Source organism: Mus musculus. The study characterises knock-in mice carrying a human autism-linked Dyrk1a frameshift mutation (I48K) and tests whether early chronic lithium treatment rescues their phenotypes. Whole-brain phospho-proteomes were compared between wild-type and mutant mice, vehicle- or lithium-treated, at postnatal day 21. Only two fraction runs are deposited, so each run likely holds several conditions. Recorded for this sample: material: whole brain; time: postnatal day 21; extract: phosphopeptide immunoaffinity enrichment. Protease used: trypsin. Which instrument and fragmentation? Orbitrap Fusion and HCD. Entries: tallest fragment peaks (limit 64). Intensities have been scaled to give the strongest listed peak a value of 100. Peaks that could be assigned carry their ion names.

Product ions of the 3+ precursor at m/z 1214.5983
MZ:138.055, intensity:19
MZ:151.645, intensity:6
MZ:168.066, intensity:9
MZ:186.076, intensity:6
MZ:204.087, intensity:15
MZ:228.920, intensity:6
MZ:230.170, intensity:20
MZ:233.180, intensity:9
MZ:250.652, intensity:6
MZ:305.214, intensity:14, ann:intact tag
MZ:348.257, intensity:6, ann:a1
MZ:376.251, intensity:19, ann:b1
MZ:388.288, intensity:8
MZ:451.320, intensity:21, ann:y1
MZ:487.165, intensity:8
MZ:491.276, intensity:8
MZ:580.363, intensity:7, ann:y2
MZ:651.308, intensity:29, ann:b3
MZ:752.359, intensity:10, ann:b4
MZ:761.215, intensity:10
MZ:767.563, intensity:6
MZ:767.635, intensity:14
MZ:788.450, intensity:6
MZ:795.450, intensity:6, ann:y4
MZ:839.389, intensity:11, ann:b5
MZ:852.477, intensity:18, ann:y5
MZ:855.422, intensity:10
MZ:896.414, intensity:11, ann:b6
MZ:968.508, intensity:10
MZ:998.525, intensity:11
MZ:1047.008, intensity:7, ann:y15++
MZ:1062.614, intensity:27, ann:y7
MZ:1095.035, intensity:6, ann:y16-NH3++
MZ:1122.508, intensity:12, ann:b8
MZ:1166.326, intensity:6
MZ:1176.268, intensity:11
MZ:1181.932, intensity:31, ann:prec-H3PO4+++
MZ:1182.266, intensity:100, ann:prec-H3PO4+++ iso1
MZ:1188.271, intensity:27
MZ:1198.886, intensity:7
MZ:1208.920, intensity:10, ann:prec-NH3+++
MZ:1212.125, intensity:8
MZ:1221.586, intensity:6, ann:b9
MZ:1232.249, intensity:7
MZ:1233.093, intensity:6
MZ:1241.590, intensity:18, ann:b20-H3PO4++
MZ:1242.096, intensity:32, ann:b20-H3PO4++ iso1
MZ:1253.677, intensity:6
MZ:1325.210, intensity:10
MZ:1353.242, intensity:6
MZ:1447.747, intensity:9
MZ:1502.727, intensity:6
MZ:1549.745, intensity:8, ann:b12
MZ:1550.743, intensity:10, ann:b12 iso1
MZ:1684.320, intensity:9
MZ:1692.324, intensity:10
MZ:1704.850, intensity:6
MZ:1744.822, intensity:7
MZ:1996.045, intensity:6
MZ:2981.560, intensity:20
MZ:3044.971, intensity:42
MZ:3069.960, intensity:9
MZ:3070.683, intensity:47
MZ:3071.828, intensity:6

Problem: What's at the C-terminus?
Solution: That is lysine (K).

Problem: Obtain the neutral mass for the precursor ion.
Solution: Neutral mass: 3640.773 Da; formula: (m/z − 1.00728) × 3.

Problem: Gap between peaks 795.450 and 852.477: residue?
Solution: Between the peaks lies a gap of 57.027, matching glycine (G), for which the residue mass is 57.021.

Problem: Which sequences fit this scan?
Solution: [+304.2071]-AC[+57.0215]DTSGPEVSQIPC[+57.0215]RPQPQS[+79.9663]PLGSQEK[+304.2071]
How sure: 0.99